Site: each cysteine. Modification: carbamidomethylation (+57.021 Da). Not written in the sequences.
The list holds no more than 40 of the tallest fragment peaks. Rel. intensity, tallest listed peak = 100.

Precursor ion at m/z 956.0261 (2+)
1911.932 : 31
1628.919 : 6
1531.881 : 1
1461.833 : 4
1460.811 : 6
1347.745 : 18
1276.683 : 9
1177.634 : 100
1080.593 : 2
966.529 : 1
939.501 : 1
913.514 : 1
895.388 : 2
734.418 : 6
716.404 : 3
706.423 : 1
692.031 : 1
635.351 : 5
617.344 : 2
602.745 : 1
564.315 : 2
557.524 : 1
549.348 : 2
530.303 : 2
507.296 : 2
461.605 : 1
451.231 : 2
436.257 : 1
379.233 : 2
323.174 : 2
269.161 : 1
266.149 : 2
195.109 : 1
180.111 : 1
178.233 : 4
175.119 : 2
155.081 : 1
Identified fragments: 175.12 is y1 +R, 530.30 is y6, 966.53 is y10, 1080.59 is y12 +GG, 1177.63 is y13 +P, 1276.68 is y14 +V, 1347.75 is y15 +A, 1460.81 is y16 +L, 1531.88 is y17 +A, 1628.92 is y18 +P, 451.23 is b6, 564.32 is b7 +L, 635.35 is b8 +A, 734.42 is b9 +V, 617.34 is b8-H2O, 716.40 is b9-H2O, 706.42 is a9, 155.08 is internal GP, 266.15 is internal PPA, 323.17 is internal AGPP, 379.23 is internal PPAL
Call: GAGPPALAVPGGPPLEGGAGLR (fairly high, 90%)
Mods: none | Calculated monoisotopic mass: 1910.0374 Da | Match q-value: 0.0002 | Protein match: ubiquitinyl hydrolase 1 (LOC113501340, A0A7E5WC24) | Organism: Trichoplusia ni | Residues whose order the peaks leave open: G1-P4, P13-E16, G17-L21

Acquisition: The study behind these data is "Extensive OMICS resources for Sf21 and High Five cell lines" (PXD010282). Species listed for the study: Spodoptera frugiperda and Trichoplusia ni. Sample conditions: strain: High Five; material: cells; extract: tryptic peptides, high pH reversed-phase prefractionated; method: MaxQuant Andromeda peak list, HCD FTMS. Enzyme used for proteolysis: trypsin. Fragment peaks have been charge-reduced to 1+ wherever their charge could be determined.